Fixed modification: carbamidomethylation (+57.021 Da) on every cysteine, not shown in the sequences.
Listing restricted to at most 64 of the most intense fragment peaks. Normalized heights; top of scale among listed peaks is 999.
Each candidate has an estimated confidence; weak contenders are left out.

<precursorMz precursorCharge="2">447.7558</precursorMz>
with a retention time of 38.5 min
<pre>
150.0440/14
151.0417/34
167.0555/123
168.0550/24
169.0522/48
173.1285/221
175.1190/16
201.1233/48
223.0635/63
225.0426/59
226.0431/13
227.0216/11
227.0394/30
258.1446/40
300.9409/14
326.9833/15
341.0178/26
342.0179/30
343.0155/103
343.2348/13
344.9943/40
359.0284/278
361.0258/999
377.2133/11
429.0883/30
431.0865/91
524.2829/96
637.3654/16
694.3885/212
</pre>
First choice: SLGISVYR (low); SLGIFTTR (very low)
Fragment assignments under the best match: a2 173.1285 | y1 175.1190 | b2 201.1233 | b3 258.1446 | y4 524.2829 | y5 637.3654 | y6 694.3885

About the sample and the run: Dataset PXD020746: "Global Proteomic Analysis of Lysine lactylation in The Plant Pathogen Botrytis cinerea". Proteome-wide survey of lysine lactylation in the necrotrophic plant pathogen Botrytis cinerea. Mycelial proteins from a pooled set of cultures were digested, lactylated peptides were enriched with a pan anti-lactyllysine antibody and identified by LC-MS/MS; there is no comparison between conditions. Conditions of this sample: organism: Botrytis cinerea; strain: B05.10; material: mycelium; genotype: wild type; medium: YEPD; extract: anti-lactyllysine enriched tryptic peptides. Enzymatic digestion was performed using trypsin. The fragmentation method was HCD, and the measurements were made on Q Exactive HF.